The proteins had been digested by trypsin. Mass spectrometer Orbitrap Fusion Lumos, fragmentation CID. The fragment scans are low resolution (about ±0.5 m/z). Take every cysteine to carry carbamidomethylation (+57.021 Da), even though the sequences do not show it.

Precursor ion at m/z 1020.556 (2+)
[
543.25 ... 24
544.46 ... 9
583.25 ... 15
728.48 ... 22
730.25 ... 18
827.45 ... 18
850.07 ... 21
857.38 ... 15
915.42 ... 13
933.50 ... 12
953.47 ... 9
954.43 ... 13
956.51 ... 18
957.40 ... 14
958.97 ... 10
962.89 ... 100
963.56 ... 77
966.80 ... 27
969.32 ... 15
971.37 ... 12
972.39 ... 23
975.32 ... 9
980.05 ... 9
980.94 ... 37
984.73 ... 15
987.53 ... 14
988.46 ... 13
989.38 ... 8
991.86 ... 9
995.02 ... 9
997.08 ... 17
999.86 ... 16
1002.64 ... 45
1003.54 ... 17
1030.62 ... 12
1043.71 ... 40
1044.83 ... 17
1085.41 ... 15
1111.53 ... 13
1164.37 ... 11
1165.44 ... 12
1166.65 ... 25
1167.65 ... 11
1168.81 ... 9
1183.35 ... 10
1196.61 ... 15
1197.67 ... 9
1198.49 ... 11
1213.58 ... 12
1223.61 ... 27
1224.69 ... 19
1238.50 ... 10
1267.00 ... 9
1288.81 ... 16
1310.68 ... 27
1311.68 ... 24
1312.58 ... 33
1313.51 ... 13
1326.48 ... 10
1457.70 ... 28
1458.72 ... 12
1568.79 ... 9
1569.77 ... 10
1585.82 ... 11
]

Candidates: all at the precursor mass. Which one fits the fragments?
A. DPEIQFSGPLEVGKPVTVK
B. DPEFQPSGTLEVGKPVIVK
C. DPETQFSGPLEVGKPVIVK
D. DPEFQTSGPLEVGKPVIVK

The answer is DPEIQFSGPLEVGKPVTVK, option A.

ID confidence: confident, 99%
Assignments: 543.25 is y5; 728.48 is y7; 827.45 is y8; 956.51 is y9; 1166.65 is y11; 1223.61 is y12; 1310.68 is y13; 1457.70 is y14; 1585.82 is y15; 850.07 is y16^2; 962.89 is y18^2; 583.25 is b5; 730.25 is b6; 971.37 is b9; 1213.58 is b11; 1312.58 is b12; 1568.79 is y15-NH3; 857.38 is b8-NH3; 957.40 is y9 M+1; 1167.65 is y11 M+1; 1224.69 is y12 M+1; 1311.68 is y13 M+1; 1313.51 is b12 M+1; 1458.72 is y14 M+1; 1569.77 is y15-NH3 M+1